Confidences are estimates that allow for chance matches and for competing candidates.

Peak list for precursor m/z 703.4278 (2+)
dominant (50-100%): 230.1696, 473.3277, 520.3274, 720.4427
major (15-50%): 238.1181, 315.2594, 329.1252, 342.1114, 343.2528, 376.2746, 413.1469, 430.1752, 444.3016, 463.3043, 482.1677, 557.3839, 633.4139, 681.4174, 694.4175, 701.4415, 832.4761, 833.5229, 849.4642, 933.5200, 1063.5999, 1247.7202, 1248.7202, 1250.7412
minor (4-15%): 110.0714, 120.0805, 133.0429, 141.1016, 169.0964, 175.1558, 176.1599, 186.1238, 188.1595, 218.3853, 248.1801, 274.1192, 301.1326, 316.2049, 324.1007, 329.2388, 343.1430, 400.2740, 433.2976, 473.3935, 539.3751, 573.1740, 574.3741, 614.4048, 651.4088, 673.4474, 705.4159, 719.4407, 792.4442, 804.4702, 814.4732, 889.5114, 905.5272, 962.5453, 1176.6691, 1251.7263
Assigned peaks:
* 230.1696 = cleaved tag
* 315.2594 = a1
* 343.2528 = b1
* 376.2746 = y1
* 444.3016 = b2
* 473.3277 = y2
* 539.3751 = b3-H2O
* 557.3839 = b3
* 574.3741 = y3
* 614.4048 = b4
* 694.4175 = prec-H2O²⁺
* 701.4415 = b5
* 705.4159 = y4
* 792.4442 = y5
* 814.4732 = b6-H2O
* 832.4761 = b6
* 849.4642 = y6
* 905.5272 = a7
* 933.5200 = b7
* 962.5453 = y7
* 1063.5999 = y8
Match: [+229.1629]-LTLGSMTPK[+229.1629]
Probability correct: 0.99
Also possible: none close
Elemental formula: C57[13C]8H114N12[15N]2O17S
Error: -0.4 ppm
Intensity explained: 45%
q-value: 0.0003
From protein: Ankyrin repeat domain 13A (ANKRD13A, A0A8V0ZT30)
Measured neutral mass: 1404.841 Da

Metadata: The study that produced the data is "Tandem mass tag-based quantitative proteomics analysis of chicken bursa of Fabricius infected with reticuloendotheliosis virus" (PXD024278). Taxon: Gallus gallus. The sample: strain: specific-pathogen-free chicken; material: bursa of Fabricius; fraction: 5. Protease: trypsin. Spectra were acquired by HCD fragmentation; the instrument was Q Exactive Plus.